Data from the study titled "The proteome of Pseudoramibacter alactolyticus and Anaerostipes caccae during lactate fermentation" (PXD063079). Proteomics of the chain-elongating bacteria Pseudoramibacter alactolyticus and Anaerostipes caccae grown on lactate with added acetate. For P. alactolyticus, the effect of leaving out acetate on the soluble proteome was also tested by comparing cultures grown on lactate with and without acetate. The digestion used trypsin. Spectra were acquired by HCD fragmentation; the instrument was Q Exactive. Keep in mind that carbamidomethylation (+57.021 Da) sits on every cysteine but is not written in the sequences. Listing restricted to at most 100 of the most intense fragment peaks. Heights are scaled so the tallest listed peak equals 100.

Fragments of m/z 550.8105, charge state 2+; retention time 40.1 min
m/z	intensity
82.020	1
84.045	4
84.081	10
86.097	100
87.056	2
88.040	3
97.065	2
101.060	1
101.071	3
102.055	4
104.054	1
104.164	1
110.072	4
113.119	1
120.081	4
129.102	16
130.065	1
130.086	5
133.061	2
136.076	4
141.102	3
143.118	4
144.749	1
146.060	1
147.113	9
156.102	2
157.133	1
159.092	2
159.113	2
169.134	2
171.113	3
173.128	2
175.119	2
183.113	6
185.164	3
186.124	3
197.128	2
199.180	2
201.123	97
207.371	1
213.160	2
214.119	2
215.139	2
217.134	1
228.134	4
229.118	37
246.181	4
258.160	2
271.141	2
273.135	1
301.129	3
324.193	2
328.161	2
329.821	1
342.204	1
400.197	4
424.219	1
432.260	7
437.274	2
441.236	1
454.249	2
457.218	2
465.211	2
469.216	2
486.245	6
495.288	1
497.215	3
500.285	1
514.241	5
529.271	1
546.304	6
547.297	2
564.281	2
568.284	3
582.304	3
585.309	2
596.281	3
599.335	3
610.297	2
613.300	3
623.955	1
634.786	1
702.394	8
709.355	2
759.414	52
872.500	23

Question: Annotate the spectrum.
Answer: 147.11 (y1) | 246.18 (y2) | 432.26 (y3) | 546.30 (y4) | 702.39 (y6) | 759.41 (y7) | 872.50 (y8) | 229.12 (b2) | 342.20 (b3) | 129.10 (y1-H2O) | 130.09 (y1-NH3) | 324.19 (b3-H2O) | 88.04 (a1) | 201.12 (a2) | 143.12 (internal-IG-CO) | 171.11 (internal-IG) | 186.12 (internal-VN-CO) | 214.12 (internal-VN) | 228.13 (internal-IGG) | 271.14 (internal-GVN) | 273.14 (internal-NW-CO) | 301.13 (internal-NW) | 328.16 (internal-GGVN) | 400.20 (internal-VNW) | 457.22 (internal-GVNW) | 84.08 (immonium K-NH3) | 86.10 (immonium L/I) | 87.06 (immonium N) | 159.09 (immonium W)

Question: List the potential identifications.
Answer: DIIGGVNWVK
ID confidence: high, 99%